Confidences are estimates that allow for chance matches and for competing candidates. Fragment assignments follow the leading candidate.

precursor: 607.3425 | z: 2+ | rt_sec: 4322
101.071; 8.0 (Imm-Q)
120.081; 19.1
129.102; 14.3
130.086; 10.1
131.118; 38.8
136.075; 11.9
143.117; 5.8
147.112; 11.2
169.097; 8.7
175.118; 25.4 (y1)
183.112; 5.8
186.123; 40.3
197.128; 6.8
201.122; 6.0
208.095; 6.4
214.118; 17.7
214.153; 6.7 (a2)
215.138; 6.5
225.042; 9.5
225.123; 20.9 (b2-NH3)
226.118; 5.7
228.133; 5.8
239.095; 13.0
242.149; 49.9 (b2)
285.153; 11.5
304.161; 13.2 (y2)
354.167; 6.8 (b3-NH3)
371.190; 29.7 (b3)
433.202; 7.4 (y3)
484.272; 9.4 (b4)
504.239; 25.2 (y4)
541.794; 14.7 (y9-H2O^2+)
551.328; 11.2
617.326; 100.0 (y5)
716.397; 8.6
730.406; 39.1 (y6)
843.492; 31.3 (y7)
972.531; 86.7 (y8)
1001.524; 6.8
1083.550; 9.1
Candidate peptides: {"LQELLLAEER": "99%"}
PTMs: none
Elemental formula: C53H92N14O18
Precursor mass error: -0.8 ppm
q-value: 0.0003
Source protein: ABC-type xenobiotic transporter (AXG93_2550s1470, A0A176VLG8)
Taxon: Marchantia polymorpha
Precursor neutral mass: 1212.670 Da
Order not fixed by the main ion series: L1-Q2

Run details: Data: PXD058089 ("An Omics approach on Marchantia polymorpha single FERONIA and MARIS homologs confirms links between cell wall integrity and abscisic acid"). Source organism: Marchantia polymorpha. Recorded for this sample: run type: fraction series; material: thallus with rhizoids; pooled conditions: Tak-1, Tak-2, Mpfer-1, Mpmri-1; extract: strong cation exchange fractionation; fraction: SCX fraction 5. Digestion protease: trypsin. Mass spectrometer: Q Exactive Plus. Fragmentation method: HCD.